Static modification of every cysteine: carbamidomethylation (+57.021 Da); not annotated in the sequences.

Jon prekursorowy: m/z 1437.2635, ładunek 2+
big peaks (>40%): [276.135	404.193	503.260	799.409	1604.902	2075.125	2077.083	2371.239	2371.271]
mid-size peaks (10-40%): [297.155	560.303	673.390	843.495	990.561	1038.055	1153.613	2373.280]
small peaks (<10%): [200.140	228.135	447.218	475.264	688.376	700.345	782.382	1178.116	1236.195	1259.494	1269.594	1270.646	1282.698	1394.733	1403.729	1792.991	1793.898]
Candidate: FQQVPAQPGQTSPLLQYFGILLDQGK - 0.90
Modified residues: none
Formula: C133H205N33O38
Monoisotopic mass: 2872.5123 Da
Precursor error: +0.0 ppm
Matched intensity: 75%
Bond coverage: 12 of 25
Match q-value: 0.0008
Precursor neutral mass: 2872.512 Da
Fragment ions:
y(4): 447.218
y(5): 560.303
y(6): 673.390
y(8): 843.495
y(9): 990.561
y(10): 1153.613
y(14): 1604.902
y(16): 1792.991
y(19): 2075.125
y(19) 2+: 1038.055
y(22): 2371.271
b(2): 276.135
b(3): 404.193
b(4): 503.260
b(7): 799.409
b(7)-NH3: 782.382
a(4): 475.264
internal QV-CO: 200.140
internal QV: 228.135
internal PAQ: 297.155

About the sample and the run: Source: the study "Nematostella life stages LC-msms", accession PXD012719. Derived from Nematostella vectensis. Peptides were generated by digestion with trypsin. Mass spectrometer: Q Exactive. Fragment m/z values are singly charged equivalents where a charge could be assigned, and as recorded otherwise.